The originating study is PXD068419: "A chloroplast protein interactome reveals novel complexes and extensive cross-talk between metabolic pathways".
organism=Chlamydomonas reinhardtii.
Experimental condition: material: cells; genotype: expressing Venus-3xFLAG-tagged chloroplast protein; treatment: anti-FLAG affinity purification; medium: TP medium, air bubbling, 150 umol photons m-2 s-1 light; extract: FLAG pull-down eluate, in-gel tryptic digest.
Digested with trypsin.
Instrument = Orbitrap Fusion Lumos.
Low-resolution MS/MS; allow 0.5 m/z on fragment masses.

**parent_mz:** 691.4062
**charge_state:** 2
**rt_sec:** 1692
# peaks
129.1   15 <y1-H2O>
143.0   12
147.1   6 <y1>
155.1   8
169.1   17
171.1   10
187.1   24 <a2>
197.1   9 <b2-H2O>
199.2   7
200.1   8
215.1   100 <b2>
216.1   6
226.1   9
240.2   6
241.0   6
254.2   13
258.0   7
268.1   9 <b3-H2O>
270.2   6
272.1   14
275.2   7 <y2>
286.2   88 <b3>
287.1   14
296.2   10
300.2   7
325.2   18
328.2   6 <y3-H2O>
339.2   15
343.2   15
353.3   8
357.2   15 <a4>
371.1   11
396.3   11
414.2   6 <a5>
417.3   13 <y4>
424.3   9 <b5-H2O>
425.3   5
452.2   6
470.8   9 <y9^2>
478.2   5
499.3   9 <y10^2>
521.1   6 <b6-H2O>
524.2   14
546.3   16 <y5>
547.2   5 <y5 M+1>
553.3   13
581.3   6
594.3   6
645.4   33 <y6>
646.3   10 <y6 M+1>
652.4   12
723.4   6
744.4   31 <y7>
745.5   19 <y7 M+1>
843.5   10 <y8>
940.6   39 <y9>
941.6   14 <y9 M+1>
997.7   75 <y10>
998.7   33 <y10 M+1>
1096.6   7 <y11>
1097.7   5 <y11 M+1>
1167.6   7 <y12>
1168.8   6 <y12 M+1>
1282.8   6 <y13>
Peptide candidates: {"VDAVGPVVVEAAKK": "99%"}
Precursor mass error: +0.1 ppm
Precursor neutral mass: 1380.798 Da